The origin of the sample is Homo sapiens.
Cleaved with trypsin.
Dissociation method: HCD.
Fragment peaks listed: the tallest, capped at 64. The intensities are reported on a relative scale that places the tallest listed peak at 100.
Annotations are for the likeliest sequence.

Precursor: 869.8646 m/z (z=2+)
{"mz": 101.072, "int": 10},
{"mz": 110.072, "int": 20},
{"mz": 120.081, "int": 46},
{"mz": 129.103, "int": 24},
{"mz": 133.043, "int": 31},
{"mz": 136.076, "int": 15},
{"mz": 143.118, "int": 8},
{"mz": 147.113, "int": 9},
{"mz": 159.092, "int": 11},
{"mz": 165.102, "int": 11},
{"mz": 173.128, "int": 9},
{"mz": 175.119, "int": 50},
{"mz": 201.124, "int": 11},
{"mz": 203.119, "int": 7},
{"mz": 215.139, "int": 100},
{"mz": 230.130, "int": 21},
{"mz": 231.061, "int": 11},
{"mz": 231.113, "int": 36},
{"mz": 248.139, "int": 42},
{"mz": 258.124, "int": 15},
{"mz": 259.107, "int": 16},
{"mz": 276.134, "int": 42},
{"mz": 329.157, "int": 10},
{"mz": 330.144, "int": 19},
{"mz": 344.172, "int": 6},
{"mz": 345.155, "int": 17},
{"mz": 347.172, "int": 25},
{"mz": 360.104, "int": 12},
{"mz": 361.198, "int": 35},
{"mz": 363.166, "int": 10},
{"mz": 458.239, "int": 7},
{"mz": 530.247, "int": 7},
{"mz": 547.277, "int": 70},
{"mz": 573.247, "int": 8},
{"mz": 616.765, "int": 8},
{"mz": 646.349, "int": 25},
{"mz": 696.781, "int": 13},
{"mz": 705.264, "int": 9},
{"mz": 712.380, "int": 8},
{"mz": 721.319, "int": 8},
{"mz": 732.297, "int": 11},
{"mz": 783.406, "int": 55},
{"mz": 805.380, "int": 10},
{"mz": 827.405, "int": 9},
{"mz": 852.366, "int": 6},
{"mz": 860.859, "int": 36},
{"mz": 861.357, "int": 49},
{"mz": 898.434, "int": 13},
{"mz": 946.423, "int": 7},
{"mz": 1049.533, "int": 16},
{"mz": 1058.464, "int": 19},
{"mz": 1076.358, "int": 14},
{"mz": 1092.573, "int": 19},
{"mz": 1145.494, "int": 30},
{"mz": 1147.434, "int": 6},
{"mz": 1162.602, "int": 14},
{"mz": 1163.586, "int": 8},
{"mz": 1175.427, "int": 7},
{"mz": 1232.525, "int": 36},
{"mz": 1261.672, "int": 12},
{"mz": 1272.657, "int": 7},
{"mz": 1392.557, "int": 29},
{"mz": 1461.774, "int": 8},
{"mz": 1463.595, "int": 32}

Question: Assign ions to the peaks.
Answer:
| m/z | ion |
|---|---|
| 175.119 | y1 |
| 361.198 | y2 |
| 547.277 | y3 |
| 646.349 | y4 |
| 783.406 | y5 |
| 898.434 | y6 |
| 1058.464 | y7 |
| 1145.494 | y8 |
| 573.247 | y8^2+ |
| 1232.525 | y9 |
| 616.765 | y9^2+ |
| 1392.557 | y10 |
| 696.781 | y10^2+ |
| 1463.595 | y11 |
| 732.297 | y11^2+ |
| 276.134 | b2 |
| 347.172 | b3 |
| 344.172 | y2-NH3 |
| 530.247 | y3-NH3 |
| 258.124 | b2-H2O |
| 259.107 | b2-NH3 |
| 329.157 | b3-H2O |
| 330.144 | b3-NH3 |
| 1076.358 | b9-NH3 |
| 1175.427 | b10-NH3 |
| 101.072 | a1 |
| 248.139 | a2 |
| 860.859 | parent-H2O^2+ |
| 861.357 | parent-NH3^2+ |
| 110.072 | H immonium |
| 120.081 | F immonium |
| 133.043 | C(cam) immonium |
| 159.092 | W immonium |

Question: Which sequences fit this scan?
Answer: QFAC(cam)SSC(cam)DHVWWR (firm)

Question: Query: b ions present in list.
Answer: b2 and b3.

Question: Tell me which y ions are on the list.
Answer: y1, y2, y3, y4, y5, y6, y7, y8, y9, y10 and y11.